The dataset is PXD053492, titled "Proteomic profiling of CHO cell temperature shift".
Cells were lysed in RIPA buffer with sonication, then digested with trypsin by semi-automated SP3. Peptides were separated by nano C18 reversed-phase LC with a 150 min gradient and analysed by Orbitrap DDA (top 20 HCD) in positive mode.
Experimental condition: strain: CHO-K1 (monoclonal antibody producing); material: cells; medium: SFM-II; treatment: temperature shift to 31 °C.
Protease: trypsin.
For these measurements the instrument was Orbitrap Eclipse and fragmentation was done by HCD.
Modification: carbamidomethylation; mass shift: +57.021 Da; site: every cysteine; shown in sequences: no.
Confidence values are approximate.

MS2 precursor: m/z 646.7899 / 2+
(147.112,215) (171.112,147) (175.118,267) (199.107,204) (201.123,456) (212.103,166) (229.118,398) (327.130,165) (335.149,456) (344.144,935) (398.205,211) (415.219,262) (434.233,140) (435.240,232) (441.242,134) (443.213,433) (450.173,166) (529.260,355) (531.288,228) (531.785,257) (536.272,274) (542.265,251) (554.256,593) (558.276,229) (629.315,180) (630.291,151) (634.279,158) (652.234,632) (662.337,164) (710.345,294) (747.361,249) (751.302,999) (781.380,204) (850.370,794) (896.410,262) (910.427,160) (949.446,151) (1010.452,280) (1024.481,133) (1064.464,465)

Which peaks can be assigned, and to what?
175.118 y1 +R | 335.149 y2 +C | 450.173 y3 +D | 652.234 y5 +SD | 751.302 y6 +V | 850.370 y7 +V | 949.446 y8 +V | 1064.464 y9 +D | 229.118 b2 +VE | 344.144 b3 +D | 443.213 b4 +V | 201.123 a2 | 415.219 a4

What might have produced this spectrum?
#1 VEDVVVSDDCR	99%

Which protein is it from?
Glucosamine 6-phosphate N-acetyltransferase (Gnpnat1, G3I6H6), residues 119 to 129.